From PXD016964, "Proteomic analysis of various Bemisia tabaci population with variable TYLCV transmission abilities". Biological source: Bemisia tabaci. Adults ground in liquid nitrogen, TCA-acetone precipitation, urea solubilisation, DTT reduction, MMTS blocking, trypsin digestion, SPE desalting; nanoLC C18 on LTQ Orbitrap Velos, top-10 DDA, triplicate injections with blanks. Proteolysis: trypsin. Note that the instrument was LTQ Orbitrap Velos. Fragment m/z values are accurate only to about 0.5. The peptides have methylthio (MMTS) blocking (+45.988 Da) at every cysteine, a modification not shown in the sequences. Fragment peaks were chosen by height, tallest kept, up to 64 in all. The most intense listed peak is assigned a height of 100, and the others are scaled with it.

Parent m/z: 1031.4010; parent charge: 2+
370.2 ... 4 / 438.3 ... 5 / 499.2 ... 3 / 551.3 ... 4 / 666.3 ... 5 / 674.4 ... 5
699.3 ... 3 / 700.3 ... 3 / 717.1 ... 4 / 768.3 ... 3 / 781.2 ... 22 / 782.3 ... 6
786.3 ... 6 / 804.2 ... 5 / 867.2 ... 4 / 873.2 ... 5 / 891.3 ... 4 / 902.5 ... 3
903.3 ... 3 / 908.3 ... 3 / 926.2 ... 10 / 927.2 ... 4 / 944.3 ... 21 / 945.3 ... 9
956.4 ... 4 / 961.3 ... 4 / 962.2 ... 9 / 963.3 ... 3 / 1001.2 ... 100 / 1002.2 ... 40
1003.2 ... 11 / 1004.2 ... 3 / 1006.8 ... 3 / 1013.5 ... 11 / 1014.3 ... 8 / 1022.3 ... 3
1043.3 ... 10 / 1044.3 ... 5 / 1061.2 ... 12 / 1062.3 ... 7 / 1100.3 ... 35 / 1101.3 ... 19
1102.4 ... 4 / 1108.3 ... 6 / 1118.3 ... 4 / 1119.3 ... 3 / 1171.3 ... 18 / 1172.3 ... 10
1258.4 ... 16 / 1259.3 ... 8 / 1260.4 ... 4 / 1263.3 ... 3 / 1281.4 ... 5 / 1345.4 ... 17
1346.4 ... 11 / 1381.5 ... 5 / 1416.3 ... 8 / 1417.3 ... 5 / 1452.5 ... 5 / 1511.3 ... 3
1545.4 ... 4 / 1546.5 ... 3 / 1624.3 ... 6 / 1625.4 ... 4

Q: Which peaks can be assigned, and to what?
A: 666.3 y(6) | 781.2 y(7) | 944.3 y(8) | 1001.2 y(9) | 1100.3 y(10) | 1171.3 y(11) | 1258.4 y(12) | 1345.4 y(13) | 1416.3 y(14) | 1545.4 y(15) | 717.1 b(6) | 804.2 b(7) | 891.3 b(8) | 962.2 b(9) | 1061.2 b(10) | 1118.3 b(11) | 1281.4 b(12) | 1511.3 b(14) | 1624.3 b(15) | 926.2 y(8)-18 | 499.2 b(4)-18 | 699.3 b(6)-18 | 786.3 b(7)-18 | 873.2 b(8)-18 | 1043.3 b(10)-18 | 1263.3 b(12)-18 | 1022.3 p-18(2+) | 782.3 y(7) iso1 | 945.3 y(8) iso1 | 963.3 b(9) iso1 | 1002.2 y(9) iso1 | 1044.3 b(10)-18 iso1 | 1062.3 b(10) iso1 | 1101.3 y(10) iso1 | 1119.3 b(11) iso1 | 1172.3 y(11) iso1 | 1259.3 y(12) iso1 | 1346.4 y(13) iso1 | 1417.3 y(14) iso1 | 1546.5 y(15) iso1 | 1625.4 b(15) iso1

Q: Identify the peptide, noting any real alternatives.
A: EEEEEASSAVGYDDIGGCR - very high, 99%

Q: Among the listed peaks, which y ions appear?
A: y6, y7, y8, y9, y10, y11, y12, y13, y14 and y15.

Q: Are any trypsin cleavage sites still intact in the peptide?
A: No.